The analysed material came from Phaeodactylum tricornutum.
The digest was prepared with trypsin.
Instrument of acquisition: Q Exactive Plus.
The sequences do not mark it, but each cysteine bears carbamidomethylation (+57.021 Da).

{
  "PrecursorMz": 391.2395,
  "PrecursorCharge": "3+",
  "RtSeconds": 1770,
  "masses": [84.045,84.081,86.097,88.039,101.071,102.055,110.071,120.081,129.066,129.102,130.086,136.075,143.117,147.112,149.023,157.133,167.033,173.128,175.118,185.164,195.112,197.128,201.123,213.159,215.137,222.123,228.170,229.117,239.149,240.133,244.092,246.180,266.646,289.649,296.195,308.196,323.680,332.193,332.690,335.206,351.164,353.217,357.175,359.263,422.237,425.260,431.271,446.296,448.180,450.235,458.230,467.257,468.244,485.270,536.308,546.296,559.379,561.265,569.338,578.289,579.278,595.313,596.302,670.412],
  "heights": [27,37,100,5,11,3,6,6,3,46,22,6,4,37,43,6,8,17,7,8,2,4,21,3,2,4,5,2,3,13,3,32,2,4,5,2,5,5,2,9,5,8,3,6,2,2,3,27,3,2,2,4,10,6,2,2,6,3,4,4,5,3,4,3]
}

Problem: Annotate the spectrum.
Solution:
* 84.045 = imm Q-NH3
* 84.081 = imm K-NH3
* 86.097 = imm L/I
* 88.039 = imm D
* 101.071 = a1+
* 120.081 = b2-H2O++
* 129.102 = y1-H2O+
* 130.086 = y1-NH3+
* 147.112 = y1+
* 173.128 = internal-LS-CO
* 185.164 = internal-IV-CO
* 201.123 = internal-LS
* 213.159 = internal-IV
* 215.137 = y4-NH3++
* 228.170 = y2-H2O+
* 229.117 = internal-LD
* 239.149 = b2-H2O+
* 240.133 = b2-NH3+
* 244.092 = internal-DQ
* 246.180 = y2+
* 353.217 = b3-NH3+
* 357.175 = internal-LDQ
* 359.263 = y3+
* 446.296 = y4+
* 467.257 = b4-H2O+
* 468.244 = b4-NH3+
* 485.270 = b4+
* 559.379 = y5+
* 595.313 = b5-H2O+
* 596.302 = b5-NH3+
* 670.412 = y6-NH3+

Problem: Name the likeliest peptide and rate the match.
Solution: QKLDQLSIVK
Est. probability: 99%
Other contenders: none

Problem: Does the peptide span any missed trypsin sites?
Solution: 1 in total, after K2.

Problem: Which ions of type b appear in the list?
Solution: b4.